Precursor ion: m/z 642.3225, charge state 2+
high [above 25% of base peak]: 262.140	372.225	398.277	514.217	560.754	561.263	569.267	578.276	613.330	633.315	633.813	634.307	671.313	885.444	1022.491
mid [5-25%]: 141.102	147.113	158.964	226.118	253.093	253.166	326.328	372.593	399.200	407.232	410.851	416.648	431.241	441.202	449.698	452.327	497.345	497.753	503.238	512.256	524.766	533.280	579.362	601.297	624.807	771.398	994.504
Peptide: IREVDTGNHDK (0.98)
Chemical formula: C52H86N18O20
Precursor error: +3.0 ppm
Intensity explained: 55%
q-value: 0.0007
Protein: Protein-export membrane protein SecF (secF, Q6MKZ3)
Location: 223-233
Species: Bdellovibrio bacteriovorus
Residues whose order the peaks leave open: I1-D5, T6-G7
Peak assignments:
* 147.113 = y1
* 253.093 = int(HD)
* 253.166 = b2-17
* 262.140 = y2
* 399.200 = y3
* 503.238 = b9-17(2+)
* 560.754 = b10-17(2+)
* 569.267 = b10(2+)
* 613.330 = b5
* 633.315 = prec-18(2+)
* 633.813 = prec-17(2+)
* 671.313 = y6
* 771.398 = b7
* 885.444 = b8
* 994.504 = a9
* 1022.491 = b9

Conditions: The sample: organism: Bdellovibrio bacteriovorus; material: cells; extract: whole cell extract; method: Q Exactive, HCD, 120 min gradient. Proteins were digested with trypsin. The technique used to fragment the peptides was HCD.